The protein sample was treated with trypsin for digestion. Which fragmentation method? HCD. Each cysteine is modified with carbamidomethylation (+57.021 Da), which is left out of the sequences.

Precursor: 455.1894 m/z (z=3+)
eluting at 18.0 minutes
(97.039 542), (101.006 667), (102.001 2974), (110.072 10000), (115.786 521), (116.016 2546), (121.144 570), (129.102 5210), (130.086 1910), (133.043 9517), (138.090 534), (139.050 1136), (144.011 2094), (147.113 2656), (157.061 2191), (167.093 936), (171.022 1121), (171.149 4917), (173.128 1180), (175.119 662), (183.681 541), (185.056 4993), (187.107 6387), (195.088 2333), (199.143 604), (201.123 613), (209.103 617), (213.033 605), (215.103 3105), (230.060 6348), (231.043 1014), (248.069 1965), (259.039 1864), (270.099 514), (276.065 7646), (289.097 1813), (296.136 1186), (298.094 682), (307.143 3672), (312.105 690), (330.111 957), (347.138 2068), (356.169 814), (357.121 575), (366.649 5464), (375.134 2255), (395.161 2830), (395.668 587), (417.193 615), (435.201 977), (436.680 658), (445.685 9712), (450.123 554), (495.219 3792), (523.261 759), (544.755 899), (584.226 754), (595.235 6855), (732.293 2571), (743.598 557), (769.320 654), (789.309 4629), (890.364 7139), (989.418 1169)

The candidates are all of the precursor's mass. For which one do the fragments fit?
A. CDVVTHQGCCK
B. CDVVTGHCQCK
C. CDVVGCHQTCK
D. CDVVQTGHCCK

CDVVTGHCQCK, labeled B.

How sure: 0.99
Ions assigned: 110.07 imm. H, 129.10 y1-H2O, 130.09 y1-NH3, 133.04 a1, 147.11 y1, 167.09 int(GH-CO), 171.15 int(VV-CO), 173.13 int(VT-CO), 187.11 int(DV-CO), 195.09 int(GH), 199.14 int(VV), 201.12 int(VT), 215.10 int(DV), 248.07 a2, 276.07 b2, 289.10 int(CQ), 296.14 int(TGH), 298.09 int(HC), 307.14 y2, 347.14 a3, 357.12 b3-H2O, 366.65 y5(2+), 375.13 b3, 395.16 y6(2+), 417.19 y3-H2O, 435.20 y3, 436.68 y7-H2O(2+), 445.69 y7(2+), 495.22 y8(2+), 544.76 y9(2+), 595.24 y4, 732.29 y5, 769.32 b7, 789.31 y6, 890.36 y7, 989.42 y8